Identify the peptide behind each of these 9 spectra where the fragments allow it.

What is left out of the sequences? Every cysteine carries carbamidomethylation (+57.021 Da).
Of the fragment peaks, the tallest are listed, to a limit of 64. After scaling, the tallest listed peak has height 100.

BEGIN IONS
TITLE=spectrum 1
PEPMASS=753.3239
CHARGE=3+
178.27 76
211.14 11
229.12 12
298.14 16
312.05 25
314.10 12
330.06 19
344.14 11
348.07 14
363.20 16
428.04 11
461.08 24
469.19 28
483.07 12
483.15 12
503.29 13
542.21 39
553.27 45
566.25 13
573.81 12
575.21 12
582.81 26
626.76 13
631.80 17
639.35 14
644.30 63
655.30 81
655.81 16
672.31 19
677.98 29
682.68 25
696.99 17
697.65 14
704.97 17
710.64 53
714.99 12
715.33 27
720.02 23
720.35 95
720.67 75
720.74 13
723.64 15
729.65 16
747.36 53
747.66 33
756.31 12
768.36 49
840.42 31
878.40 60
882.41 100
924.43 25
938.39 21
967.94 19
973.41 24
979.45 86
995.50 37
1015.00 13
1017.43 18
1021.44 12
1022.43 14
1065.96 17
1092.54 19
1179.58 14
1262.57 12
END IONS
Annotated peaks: -
Proposed sequence: unidentified

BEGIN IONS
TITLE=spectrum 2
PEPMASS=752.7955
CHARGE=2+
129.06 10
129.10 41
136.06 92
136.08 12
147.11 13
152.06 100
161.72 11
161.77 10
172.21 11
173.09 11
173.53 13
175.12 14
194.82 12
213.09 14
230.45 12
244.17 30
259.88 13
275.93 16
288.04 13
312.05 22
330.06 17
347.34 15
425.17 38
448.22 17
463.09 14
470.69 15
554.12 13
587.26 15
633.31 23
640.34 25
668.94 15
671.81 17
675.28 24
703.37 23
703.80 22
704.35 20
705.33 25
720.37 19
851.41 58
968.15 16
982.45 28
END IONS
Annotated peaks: 147.11 = y(1), 244.17 = y(2), 448.22 = y(4), 633.31 = y(6), 704.35 = y(7), 851.41 = y(8), 982.45 = y(9), 129.10 = y(1)-H2O, 640.34 = y(7)-CH4SO, 425.17 = b(4)-H3PO4, 703.80 = parent-H3PO4(2+)
Proposed sequence: [Acetyl]-SES[Phospho]PMFAANGM[Oxidation]PK, probability 95%
Explained intensity: 34%

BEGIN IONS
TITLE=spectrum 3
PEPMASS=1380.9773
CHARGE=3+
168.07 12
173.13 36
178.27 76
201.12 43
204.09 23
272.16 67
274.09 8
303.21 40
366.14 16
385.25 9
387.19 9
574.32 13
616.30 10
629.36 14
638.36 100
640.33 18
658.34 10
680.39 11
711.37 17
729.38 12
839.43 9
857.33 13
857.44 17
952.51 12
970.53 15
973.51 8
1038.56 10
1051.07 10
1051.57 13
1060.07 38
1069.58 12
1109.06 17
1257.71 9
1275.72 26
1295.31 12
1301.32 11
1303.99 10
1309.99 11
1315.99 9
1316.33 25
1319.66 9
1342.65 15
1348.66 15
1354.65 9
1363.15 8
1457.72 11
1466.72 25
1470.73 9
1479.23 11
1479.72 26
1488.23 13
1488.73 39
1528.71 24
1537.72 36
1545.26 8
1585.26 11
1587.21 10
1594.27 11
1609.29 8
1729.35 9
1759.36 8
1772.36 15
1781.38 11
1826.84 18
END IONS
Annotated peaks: -
Proposed sequence: unknown

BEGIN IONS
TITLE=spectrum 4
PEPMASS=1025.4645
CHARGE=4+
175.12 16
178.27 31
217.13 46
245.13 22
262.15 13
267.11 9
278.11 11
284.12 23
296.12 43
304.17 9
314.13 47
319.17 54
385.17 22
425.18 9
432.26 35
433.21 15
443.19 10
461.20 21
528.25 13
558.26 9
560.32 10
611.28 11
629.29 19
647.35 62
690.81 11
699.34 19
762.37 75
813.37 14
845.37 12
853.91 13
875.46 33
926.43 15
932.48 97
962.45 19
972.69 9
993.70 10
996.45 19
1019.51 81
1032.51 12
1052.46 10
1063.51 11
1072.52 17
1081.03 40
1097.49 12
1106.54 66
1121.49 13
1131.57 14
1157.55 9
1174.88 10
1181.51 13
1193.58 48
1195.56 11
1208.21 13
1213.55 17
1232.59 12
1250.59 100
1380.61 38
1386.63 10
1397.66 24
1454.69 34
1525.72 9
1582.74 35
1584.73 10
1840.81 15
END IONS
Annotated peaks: 175.12 = y(1), 262.15 = y(2), 319.17 = y(3), 432.26 = y(4), 560.32 = y(5), 647.35 = y(6), 762.37 = y(7), 875.46 = y(8), 932.48 = y(9), 1019.51 = y(10), 1106.54 = y(11), 1193.58 = y(12), 1250.59 = y(13), 1397.66 = y(14), 699.34 = y(14)(2+), 1454.69 = y(15), 1525.72 = y(16), 1582.74 = y(17), 1032.51 = y(22)(2+), 1081.03 = y(23)(2+), 1213.55 = y(37)(3+), 314.13 = b(3), 461.20 = b(4), 558.26 = b(5), 629.29 = b(6), 845.37 = b(8), 1386.63 = b(13), 1232.59 = y(13)-H2O, 1072.52 = y(23)-NH3(2+), 296.12 = b(3)-H2O, 443.19 = b(4)-H2O, 611.28 = b(6)-H2O, 1840.81 = b(18)-H3PO4, 433.21 = a(4), 217.13 = int(PF-CO), 245.13 = int(PF), 284.12 = int(PAD), 385.17 = int(PADT), 528.25 = int(PFPAD)
Proposed sequence: [Acetyl]-SSPFPADTPSSNRPSNSS[Phospho]PPPSSIGAGFGSSSGLDSQIGSR, probability 40%; alternatively [Acetyl]-SSPFPADTPSSNRPS[Phospho]NSSPPPSSIGAGFGSSSGLDSQIGSR, probability 20%; alternatively [Acetyl]-SSPFPADTPSSNRPSNS[Phospho]SPPPSSIGAGFGSSSGLDSQIGSR, probability 10%; alternatively [Acetyl]-SSPFPADTPS[Phospho]SNRPSNSSPPPSSIGAGFGSSSGLDSQIGSR, probability 10%

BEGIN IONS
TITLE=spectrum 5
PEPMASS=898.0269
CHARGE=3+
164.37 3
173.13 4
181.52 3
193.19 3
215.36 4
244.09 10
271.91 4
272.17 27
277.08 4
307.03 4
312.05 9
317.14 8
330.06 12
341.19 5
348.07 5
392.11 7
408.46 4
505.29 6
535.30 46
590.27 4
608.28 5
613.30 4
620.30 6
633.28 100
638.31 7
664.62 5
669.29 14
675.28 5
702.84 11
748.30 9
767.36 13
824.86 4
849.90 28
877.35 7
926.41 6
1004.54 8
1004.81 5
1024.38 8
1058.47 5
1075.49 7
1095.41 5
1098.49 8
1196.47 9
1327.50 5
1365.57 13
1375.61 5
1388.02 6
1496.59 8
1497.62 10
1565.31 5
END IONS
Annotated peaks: -
Proposed sequence: no confident match

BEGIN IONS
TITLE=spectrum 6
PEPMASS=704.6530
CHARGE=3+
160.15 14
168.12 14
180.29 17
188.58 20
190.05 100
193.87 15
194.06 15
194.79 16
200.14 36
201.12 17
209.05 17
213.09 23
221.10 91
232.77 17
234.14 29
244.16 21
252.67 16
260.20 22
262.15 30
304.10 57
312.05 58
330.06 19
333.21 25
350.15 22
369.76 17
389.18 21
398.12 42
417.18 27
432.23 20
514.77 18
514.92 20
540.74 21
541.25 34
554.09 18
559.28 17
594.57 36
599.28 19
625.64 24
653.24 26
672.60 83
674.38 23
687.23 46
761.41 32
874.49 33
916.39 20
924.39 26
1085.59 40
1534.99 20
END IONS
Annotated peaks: 234.14 = y(2), 333.21 = y(3), 674.38 = y(6), 761.41 = y(7), 874.49 = y(8), 1085.59 = y(10), 190.05 = b(1), 304.10 = b(2), 417.18 = b(3), 389.18 = a(3)
Proposed sequence: [Acetyl]-M[Oxidation]NIQSNNS[Phospho]PNLSNNIVSK, probability 80%; alternatively [Acetyl]-M[Oxidation]NIQS[Phospho]NNSPNLSNNIVSK, probability 20%

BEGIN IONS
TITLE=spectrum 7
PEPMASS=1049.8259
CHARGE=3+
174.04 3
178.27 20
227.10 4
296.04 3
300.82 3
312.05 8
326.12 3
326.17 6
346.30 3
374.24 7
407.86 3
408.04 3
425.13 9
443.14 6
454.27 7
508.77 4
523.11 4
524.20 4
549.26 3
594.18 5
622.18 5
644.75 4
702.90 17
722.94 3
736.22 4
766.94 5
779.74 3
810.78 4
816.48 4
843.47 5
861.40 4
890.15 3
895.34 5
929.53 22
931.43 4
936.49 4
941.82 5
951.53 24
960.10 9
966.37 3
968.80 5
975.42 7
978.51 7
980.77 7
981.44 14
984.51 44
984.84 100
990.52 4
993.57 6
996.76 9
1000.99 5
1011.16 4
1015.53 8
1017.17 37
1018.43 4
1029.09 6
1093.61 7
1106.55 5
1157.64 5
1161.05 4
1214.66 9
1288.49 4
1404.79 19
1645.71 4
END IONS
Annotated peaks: -
Proposed sequence: unknown

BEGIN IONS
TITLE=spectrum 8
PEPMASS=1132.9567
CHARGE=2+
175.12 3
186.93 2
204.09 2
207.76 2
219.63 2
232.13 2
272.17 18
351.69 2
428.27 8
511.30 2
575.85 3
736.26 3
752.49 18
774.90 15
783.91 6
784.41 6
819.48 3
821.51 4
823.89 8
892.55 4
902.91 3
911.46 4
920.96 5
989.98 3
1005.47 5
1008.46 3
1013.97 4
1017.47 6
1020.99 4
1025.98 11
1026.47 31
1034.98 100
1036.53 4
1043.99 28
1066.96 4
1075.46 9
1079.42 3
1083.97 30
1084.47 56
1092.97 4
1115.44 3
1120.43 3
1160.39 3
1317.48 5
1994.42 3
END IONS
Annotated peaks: 175.12 = y(1), 272.17 = y(2), 428.27 = y(3), 752.49 = y(6), 736.26 = b(7), 821.51 = y(7)-H3PO4, 892.55 = y(8)-H3PO4, 511.30 = y(9)-H3PO4(2+), 823.89 = y(14)-H3PO4(2+), 1083.97 = parent-H3PO4(2+), 1084.47 = parent-H3PO4(2+) isotope
Proposed sequence: SCGTDSQS[Phospho]ENEAS[Phospho]PVKRPR, probability 45%; alternatively S[Phospho]CGTDSQSENEAS[Phospho]PVKRPR, probability 30%; alternatively SCGTDS[Phospho]QSENEAS[Phospho]PVKRPR, probability 10%; alternatively SCGT[Phospho]DSQSENEAS[Phospho]PVKRPR, probability 10%

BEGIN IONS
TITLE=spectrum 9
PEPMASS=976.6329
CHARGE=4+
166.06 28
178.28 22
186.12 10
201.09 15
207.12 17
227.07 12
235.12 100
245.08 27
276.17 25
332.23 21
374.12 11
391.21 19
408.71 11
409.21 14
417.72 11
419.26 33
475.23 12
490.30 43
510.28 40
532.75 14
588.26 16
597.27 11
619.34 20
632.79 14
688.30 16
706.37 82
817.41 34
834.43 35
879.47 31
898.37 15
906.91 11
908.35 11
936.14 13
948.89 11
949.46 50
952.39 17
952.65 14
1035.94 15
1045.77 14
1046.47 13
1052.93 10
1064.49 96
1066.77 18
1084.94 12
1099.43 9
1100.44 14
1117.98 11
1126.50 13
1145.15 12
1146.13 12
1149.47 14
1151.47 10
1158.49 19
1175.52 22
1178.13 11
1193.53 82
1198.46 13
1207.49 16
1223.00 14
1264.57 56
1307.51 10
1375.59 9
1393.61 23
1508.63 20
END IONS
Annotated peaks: 332.23 = y(3), 419.26 = y(4), 490.30 = y(5), 619.34 = y(6), 706.37 = y(7), 834.43 = y(8), 417.72 = y(8)(2+), 949.46 = y(9), 475.23 = y(9)(2+), 1064.49 = y(10), 532.75 = y(10)(2+), 1193.53 = y(11), 597.27 = y(11)(2+), 1264.57 = y(12), 632.79 = y(12)(2+), 1393.61 = y(13), 1508.63 = y(14), 276.17 = b(2), 510.28 = b(4), 1198.46 = b(19)(2+), 817.41 = y(8)-NH3, 408.71 = y(8)-H2O(2+), 409.21 = y(8)-NH3(2+), 1175.52 = y(11)-H2O, 588.26 = y(11)-H2O(2+), 1375.59 = y(13)-H2O, 688.30 = y(13)-H2O(2+), 1084.94 = b(18)-H3PO4(2+), 186.12 = int(GK), 201.09 = int(EA), 207.12 = int(PH-CO), 227.07 = int(ED-H2O), 235.12 = int(PH), 245.08 = int(ED), 374.12 = int(EDE)
Proposed sequence: FKPHPSNM[Oxidation]M[Oxidation]S[Phospho]KLS[Phospho]SEDEEEDEAEDDQSEASGKK, probability 20%; alternatively FKPHPSNM[Oxidation]M[Oxidation]S[Phospho]KLSS[Phospho]EDEEEDEAEDDQSEASGKK, probability 15%; alternatively FKPHPSNM[Oxidation]M[Oxidation]SKLS[Phospho]S[Phospho]EDEEEDEAEDDQSEASGKK, probability 15%; alternatively FKPHPS[Phospho]NM[Oxidation]M[Oxidation]SKLS[Phospho]SEDEEEDEAEDDQSEASGKK, probability 15%

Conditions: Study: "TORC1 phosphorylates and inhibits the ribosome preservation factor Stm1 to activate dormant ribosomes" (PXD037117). The study covers Saccharomyces cerevisiae and Homo sapiens. The spectra were recorded on Orbitrap Fusion Lumos.